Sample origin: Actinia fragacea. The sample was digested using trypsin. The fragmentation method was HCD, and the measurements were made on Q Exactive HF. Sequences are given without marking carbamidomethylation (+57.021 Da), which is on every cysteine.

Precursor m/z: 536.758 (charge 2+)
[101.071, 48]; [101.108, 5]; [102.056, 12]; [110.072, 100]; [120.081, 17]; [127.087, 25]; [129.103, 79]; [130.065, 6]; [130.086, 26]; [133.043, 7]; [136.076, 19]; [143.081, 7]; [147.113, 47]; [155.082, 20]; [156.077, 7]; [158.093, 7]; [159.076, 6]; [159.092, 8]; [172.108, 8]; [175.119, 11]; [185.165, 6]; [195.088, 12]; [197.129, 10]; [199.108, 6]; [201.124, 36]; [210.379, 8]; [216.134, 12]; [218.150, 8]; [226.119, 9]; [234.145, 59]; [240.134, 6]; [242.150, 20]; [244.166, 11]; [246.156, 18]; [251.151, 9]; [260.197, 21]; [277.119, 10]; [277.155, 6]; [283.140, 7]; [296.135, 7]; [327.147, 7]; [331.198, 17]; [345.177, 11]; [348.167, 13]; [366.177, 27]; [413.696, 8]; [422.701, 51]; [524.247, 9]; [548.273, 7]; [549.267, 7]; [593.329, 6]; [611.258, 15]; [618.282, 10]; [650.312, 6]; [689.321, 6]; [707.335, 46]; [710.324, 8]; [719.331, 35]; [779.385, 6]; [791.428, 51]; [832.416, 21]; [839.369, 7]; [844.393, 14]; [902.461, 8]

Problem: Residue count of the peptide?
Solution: 9 residues in total.

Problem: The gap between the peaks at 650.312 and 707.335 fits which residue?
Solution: The residue mass of glycine (G) is 57.021, which matches the gap of 57.023.

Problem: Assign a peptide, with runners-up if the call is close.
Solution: DLHGTWESK [high]

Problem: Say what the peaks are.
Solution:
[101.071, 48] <none>; [101.108, 5] <imm. K>; [102.056, 12] <imm. E>; [110.072, 100] <imm. H>; [120.081, 17] <none>; [127.087, 25] <none>; [129.103, 79] <y1-H2O>; [130.065, 6] <none>; [130.086, 26] <y1-NH3>; [133.043, 7] <none>; [136.076, 19] <none>; [143.081, 7] <none>; [147.113, 47] <y1>; [155.082, 20] <none>; [156.077, 7] <none>; [158.093, 7] <none>; [159.076, 6] <int GT>; [159.092, 8] <imm. W>; [172.108, 8] <none>; [175.119, 11] <none>; [185.165, 6] <none>; [195.088, 12] <int HG>; [197.129, 10] <none>; [199.108, 6] <none>; [201.124, 36] <a2>; [210.379, 8] <none>; [216.134, 12] <y2-H2O>; [218.150, 8] <none>; [226.119, 9] <none>; [234.145, 59] <y2>; [240.134, 6] <none>; [242.150, 20] <none>; [244.166, 11] <none>; [246.156, 18] <none>; [251.151, 9] <int LH>; [260.197, 21] <none>; [277.119, 10] <none>; [277.155, 6] <none>; [283.140, 7] <none>; [296.135, 7] <int HGT>; [327.147, 7] <none>; [331.198, 17] <none>; [345.177, 11] <y3-H2O>; [348.167, 13] <b3-H2O>; [366.177, 27] <b3>; [413.696, 8] <y7-H2O(2+)>; [422.701, 51] <y7(2+)>; [524.247, 9] <b5>; [548.273, 7] <none>; [549.267, 7] <y4>; [593.329, 6] <none>; [611.258, 15] <none>; [618.282, 10] <none>; [650.312, 6] <y5>; [689.321, 6] <y6-H2O>; [707.335, 46] <y6>; [710.324, 8] <b6>; [719.331, 35] <none>; [779.385, 6] <none>; [791.428, 51] <none>; [832.416, 21] <none>; [839.369, 7] <b7>; [844.393, 14] <y7>; [902.461, 8] <none>

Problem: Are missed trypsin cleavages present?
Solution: There are none.

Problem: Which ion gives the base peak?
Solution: What appears at m/z 110.072 is imm. H, namely the immonium ion of histidine.

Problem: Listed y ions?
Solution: y1, y2, y4, y5, y6 and y7.

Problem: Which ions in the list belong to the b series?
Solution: b3, b5, b6 and b7.